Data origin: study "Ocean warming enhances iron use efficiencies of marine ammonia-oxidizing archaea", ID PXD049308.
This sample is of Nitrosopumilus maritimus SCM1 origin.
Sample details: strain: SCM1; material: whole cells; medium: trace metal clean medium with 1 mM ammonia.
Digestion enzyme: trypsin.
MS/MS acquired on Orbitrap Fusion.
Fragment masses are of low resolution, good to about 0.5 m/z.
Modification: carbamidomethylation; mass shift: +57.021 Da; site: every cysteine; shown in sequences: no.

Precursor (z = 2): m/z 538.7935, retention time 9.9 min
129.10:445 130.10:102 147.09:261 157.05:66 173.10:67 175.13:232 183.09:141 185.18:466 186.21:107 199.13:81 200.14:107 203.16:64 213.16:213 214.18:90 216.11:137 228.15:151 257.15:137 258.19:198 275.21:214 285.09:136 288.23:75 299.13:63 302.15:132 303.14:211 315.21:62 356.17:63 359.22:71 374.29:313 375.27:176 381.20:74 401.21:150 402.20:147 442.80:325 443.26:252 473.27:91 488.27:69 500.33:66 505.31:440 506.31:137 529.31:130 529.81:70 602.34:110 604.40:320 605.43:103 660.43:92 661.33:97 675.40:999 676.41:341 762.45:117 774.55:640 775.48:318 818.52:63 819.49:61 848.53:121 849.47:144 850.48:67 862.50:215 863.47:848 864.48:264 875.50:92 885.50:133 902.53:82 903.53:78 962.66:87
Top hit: SSQVAVMVQK
Certainty: 99%
Mods: none
Formula: C45H81N13O15S
Bonds covered: 6 of 9
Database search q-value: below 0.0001
From protein: A-type ATP synthase subunit D (atpD, A9A2Q8)
Residues: 20-29
Species: Nitrosopumilus maritimus
Marked peaks:
- y(3), 374.29
- y(4), 505.31
- y(5), 604.40
- y(6), 675.40
- y(7), 774.55
- y(8), 902.53
- b(2), 175.13
- b(3), 303.14
- b(4), 402.20
- b(5), 473.27
- y(1)-H2O, 129.10
- y(2)-H2O, 257.15
- y(2)-NH3, 258.19
- y(3)-H2O, 356.17
- y(4)-NH3, 488.27
- y(8)-NH3, 885.50
- b(2)-H2O, 157.05
- b(3)-H2O, 285.09
- a(2) or y(1), 147.09
- y(2) or a(3), 275.21
- precursor-H2O^2, 529.81
- y(4) isotope, 506.31
- y(5) isotope, 605.43
- y(6) isotope, 676.41
- y(7) isotope, 775.48